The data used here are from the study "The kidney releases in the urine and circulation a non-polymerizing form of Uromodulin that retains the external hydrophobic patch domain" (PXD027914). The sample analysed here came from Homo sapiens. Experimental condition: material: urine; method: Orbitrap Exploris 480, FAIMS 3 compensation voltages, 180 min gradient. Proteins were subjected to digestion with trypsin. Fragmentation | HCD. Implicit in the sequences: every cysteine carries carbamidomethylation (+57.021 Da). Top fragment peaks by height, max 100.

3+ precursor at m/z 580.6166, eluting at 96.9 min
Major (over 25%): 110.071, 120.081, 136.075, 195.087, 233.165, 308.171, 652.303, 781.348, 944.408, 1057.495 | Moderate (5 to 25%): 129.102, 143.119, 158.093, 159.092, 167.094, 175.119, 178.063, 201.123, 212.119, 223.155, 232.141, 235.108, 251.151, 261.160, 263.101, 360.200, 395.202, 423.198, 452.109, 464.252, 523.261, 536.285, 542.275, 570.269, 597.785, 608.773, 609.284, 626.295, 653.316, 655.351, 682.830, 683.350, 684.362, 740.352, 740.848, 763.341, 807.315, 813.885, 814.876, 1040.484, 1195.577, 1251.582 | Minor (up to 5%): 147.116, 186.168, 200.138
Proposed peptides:
- IFDLGHLYEEYQGR [0.99]
Chemical formula: C80H114N20O24 | Theoretical neutral mass: 1738.8315 Da | Precursor error: -2.0 ppm | Bond coverage: 13 of 13 | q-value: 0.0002 | Observed mass: 1738.828 Da | Cleavage: one end was not made by the enzyme
Peak identities:
175.12: y(1)
232.14: y(2)
360.20: y(3)
523.26: y(4)
652.30: y(5)
781.35: y(6)
944.41: y(7)
1057.50: y(8)
597.79: y(9)^2+
1251.58: y(10)
626.30: y(10)^2+
682.83: y(11)^2+
740.35: y(12)^2+
813.89: y(13)^2+
261.16: b(2)
683.35: b(6)
609.28: b(10)^2+
158.09: y(1)-17
763.34: y(6)-18
1040.48: y(8)-17
233.17: a(2)
167.09: GH-28 internal
195.09: GH internal
223.16: HL-28 internal
235.11: FD-28 internal
251.15: HL internal
263.10: FD internal
308.17: LGH internal
423.20: DLGH internal
110.07: H immonium
120.08: F immonium
136.08: Y immonium
740.85: y(12)^2+ isotope